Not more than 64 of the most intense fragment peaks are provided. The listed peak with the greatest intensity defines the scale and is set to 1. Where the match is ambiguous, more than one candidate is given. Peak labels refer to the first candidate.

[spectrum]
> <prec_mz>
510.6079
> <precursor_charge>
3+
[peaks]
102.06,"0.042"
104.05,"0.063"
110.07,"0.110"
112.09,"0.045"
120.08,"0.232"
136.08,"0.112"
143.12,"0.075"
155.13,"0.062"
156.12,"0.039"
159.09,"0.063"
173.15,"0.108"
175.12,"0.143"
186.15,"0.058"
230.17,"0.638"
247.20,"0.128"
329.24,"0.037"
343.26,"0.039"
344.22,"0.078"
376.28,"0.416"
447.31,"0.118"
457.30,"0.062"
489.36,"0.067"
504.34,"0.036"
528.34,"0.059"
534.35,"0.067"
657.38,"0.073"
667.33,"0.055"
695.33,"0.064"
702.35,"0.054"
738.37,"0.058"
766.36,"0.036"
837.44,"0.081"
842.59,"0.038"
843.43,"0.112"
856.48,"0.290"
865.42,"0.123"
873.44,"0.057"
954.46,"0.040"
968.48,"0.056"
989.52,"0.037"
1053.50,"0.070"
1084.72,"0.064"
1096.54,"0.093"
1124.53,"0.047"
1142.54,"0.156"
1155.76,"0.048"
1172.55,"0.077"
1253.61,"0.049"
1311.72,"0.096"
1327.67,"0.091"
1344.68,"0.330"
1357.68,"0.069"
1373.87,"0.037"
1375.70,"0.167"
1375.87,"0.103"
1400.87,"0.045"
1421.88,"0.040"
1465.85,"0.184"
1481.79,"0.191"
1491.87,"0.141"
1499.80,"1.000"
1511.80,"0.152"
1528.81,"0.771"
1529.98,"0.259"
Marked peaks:
ion	m/z
y1 +K[TMT6plex]	376.28
y2 +A	447.31
y3 +S	534.35
b1 +[TMT6plex]-N	344.22
b2 +I	457.30
b3 +A	528.34
b4 +E[Cation:Ca]	695.33
b5 +A	766.36
a4	667.33
a5	738.37
M immonium	104.05
tag ion	230.17
Best match: [TMT6plex]-NIAEAVMSAK[TMT6plex] with a calcium ion in place of two protons (+37.947 Da) (unlocalised) (prob. 0.40)
Precursor neutral mass: 1528.802 Da

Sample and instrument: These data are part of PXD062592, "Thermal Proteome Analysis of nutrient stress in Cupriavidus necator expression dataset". Biological source: Cupriavidus necator H16. Sample details: strain: H16; material: cells. The proteins were cleaved with trypsin. What were the spectra measured on? Q Exactive. Fragment m/z values are singly charged equivalents where a charge could be assigned, and as recorded otherwise.